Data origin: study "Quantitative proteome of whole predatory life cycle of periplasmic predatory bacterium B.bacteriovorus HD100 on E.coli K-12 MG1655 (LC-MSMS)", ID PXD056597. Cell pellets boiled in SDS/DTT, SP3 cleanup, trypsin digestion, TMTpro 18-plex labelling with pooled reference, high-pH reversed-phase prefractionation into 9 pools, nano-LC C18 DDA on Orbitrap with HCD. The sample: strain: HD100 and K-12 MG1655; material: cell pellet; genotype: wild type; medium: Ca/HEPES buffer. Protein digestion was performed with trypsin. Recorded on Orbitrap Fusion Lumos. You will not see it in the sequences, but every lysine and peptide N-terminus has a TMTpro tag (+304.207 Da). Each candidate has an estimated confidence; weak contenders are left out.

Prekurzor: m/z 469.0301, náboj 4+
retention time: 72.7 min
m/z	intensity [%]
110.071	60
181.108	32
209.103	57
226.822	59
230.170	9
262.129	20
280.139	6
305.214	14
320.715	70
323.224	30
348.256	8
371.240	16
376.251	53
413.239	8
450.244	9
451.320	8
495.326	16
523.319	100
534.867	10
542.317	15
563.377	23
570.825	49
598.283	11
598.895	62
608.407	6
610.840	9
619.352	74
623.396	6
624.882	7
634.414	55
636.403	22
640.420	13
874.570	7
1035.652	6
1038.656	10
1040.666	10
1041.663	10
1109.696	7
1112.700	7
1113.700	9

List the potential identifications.
1. AFLPGSQIDLRPVR (confident, 99%)

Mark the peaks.
mz,ion
523.319,b2
619.352,y11(2+)
320.715,y5(2+)
376.251,b1
570.825,y10(2+)
636.403,b3
371.240,y3
495.326,a2
542.317,y9(2+)
305.214,whole tag
640.420,y5
598.283,internal PGSQID
610.840,y11-NH3(2+)
413.239,y11(3+)
348.256,a1
623.396,y5-NH3
608.407,a3

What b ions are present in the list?
b1, b2 and b3.